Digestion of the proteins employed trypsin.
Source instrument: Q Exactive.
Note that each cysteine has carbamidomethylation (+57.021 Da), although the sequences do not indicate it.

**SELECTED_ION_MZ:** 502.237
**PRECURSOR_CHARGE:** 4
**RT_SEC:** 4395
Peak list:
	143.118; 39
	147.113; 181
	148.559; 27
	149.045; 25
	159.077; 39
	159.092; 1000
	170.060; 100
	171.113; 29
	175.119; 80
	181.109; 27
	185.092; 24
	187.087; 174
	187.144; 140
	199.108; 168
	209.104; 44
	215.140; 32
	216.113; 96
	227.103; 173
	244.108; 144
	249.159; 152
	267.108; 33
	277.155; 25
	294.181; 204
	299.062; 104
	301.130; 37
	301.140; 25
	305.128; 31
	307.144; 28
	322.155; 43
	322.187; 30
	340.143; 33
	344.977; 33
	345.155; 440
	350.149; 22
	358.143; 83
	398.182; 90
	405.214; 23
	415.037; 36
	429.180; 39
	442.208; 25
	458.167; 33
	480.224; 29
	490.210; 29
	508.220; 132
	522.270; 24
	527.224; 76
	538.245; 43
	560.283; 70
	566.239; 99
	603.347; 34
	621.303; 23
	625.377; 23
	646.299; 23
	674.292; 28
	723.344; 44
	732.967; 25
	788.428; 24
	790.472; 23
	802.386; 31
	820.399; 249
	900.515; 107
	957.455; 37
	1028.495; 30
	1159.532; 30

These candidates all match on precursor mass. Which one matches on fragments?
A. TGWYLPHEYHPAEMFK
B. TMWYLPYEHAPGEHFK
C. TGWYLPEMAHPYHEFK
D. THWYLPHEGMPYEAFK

Answer: C
Totals of matched b and y ions: 6 for A, 3 for B, 12 for C and 2 for D.

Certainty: 99%
Assigned peaks: y1 = 147.113, b2 = 159.077, immonium W = 159.092, int AH-28 = 181.109, int PE-28 = 199.108, int AH = 209.104, int GW-28 = 216.113, int PE = 227.103, int GW = 244.108, int HE = 267.108, y2-17 = 277.155, y2 = 294.181, int YH = 301.130, int WY-28 = 322.155, int MAH = 340.143, b3 = 345.155, int WY = 350.149, int PEM = 358.143, int HPY = 398.182, y3-18 = 405.214, int PEMA = 429.180, a4 = 480.224, b4-18 = 490.210, b4 = 508.220, int PYHE = 527.224, y4 = 560.283, int PEMAH = 566.239, b5 = 621.303, int PYHEF = 674.292, y5 = 723.344, y6-18 = 802.386, y6 = 820.399, y7 = 957.455, y8 = 1028.495, y9 = 1159.532